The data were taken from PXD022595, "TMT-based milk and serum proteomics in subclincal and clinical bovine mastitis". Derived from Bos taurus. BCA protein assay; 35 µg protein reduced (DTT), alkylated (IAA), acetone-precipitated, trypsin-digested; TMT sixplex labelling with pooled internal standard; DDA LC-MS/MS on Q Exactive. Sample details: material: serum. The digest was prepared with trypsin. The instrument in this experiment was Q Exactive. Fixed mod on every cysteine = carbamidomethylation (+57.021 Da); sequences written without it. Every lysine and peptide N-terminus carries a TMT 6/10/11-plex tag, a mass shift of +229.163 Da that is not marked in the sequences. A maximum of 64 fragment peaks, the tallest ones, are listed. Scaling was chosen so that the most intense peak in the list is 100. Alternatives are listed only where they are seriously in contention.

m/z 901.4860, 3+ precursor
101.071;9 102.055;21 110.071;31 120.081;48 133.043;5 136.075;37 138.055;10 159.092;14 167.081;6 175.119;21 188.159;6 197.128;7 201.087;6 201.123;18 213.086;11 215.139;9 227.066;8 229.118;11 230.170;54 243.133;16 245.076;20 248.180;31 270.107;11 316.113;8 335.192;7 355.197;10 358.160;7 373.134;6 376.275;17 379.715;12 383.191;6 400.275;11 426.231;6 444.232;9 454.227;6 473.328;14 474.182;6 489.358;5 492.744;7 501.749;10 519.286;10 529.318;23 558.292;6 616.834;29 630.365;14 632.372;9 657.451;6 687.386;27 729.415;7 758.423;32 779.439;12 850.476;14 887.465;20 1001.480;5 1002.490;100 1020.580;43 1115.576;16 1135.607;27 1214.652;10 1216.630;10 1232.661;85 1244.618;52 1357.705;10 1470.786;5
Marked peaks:
102.055 immonium E
120.081 immonium F
175.119 y1
201.087 int AE
201.123 int IS
213.086 int PN[+0.9840]
215.139 int IE-CO
227.066 int ED-H2O
229.118 int DL
230.170 cleaved tag
243.133 int IE
245.076 int ED
270.107 int PN[+0.9840]G
316.113 int AED
358.160 int EDL
373.134 int GAED
383.191 int LPN[+0.9840]G
400.275 b2
454.227 int PN[+0.9840]GLA
519.286 y5
529.318 b3
616.834 y12 2+
630.365 b4
632.372 y6
687.386 b5
758.423 b6
779.439 y7
850.476 y8
887.465 b7
1002.490 b8
1020.580 y10
1115.576 b9
1135.607 y11
1214.652 y12-H2O
1216.630 a10
1232.661 y12
1244.618 b10
1357.705 b11
1470.786 b12
Peptide: GIETGAEDLEILPN[+0.9840]GLAFISSGLR [99%]
Molecular formula: C117[13C]4H197N28[15N]O40
Calculated monoisotopic mass: 2701.4377 Da
Explained intensity: 75%
Source protein: Paraoxonase (PON1, Q2KIW1)
Species: Bos taurus
Order not fixed by the main ion series: G1-I2, G15-L16, S20-L23